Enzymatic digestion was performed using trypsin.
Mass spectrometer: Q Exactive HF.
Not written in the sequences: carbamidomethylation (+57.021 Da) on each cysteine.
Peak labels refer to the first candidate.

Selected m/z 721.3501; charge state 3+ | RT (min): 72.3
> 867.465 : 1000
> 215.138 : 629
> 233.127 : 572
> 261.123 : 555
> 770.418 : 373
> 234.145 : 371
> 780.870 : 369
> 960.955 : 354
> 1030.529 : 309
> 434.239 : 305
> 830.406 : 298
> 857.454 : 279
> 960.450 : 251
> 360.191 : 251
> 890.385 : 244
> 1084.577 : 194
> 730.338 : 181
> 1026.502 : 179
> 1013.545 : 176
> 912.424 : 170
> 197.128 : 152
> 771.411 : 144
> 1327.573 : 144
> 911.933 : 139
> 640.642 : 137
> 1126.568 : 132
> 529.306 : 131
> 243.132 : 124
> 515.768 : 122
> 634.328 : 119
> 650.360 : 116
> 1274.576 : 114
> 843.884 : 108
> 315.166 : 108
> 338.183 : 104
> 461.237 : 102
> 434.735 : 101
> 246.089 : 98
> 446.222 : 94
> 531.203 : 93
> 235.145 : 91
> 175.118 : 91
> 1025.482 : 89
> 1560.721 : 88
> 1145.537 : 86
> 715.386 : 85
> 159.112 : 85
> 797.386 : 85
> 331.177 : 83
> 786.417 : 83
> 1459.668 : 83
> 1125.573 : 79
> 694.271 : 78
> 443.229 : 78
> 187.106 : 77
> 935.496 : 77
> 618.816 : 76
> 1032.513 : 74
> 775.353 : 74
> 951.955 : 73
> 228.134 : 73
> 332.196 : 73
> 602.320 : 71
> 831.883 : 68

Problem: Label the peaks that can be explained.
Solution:
* 234.145 = y2
* 446.222 = y4
* 770.418 = y7
* 867.465 = y8
* 434.239 = y8²⁺
* 1030.529 = y9
* 515.768 = y9²⁺
* 1145.537 = y10
* 1459.668 = y13
* 730.338 = y13²⁺
* 780.870 = y14²⁺
* 830.406 = y15²⁺
* 911.933 = y16²⁺
* 960.450 = y17²⁺
* 640.642 = y17³⁺
* 243.132 = b2
* 602.320 = b5
* 1560.721 = b14
* 951.955 = y17-NH3²⁺
* 215.138 = a2
* 233.127 = internal-PY-CO
* 261.123 = internal-PY
* 360.191 = internal-PYV
* 461.237 = internal-PYVT
* 634.328 = internal-PPARPD
* 960.955 = y17²⁺ isotope

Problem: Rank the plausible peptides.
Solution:
1. ELPYVTGQEDYPPARPDSK (0.99)